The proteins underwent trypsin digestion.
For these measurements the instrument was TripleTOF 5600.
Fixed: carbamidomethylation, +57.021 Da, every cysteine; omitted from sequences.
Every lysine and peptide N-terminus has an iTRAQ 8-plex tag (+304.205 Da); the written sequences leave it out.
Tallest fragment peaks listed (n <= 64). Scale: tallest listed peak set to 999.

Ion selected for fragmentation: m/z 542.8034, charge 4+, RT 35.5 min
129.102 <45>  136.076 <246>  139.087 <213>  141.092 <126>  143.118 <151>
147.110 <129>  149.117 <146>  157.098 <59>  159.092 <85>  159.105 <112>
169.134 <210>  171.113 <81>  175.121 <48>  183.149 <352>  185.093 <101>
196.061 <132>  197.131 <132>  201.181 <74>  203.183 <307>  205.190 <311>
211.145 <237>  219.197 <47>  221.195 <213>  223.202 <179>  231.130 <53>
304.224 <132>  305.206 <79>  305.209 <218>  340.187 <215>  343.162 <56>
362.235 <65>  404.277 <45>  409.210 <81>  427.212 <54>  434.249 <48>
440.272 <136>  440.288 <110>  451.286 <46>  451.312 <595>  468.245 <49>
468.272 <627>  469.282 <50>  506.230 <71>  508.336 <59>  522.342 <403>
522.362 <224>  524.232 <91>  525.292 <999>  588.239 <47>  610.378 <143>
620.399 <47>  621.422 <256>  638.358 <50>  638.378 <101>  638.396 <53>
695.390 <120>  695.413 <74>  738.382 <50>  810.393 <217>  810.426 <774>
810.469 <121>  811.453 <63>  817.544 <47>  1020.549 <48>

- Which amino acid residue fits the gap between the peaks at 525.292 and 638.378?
  For a gap of 113.086, the match is leucine or isoleucine (L/I), with residue mass 113.084.

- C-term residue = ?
  It is lysine (K).

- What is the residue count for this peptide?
  The peptide has 15 residues.

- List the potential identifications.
  YGIGDPLESDPVVAK [almost certain, 99%]

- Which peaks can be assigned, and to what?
  immonium Y (136.076) | int. GI-CO (143.118) | int. GI (171.113) | int. PL-CO (183.149) | int. PL (211.145) | whole tag (305.209) | int. PLE (340.187) | int. GIGD (343.162) | a1 (440.288) | y1 (451.312) | b1 (468.272) | y2 (522.362) | b2 (525.292) | a3 (610.378) | y3 (621.422) | b3 (638.378) | b4 (695.413) | b5 (810.426) | y5 (817.544) | b7 (1020.549)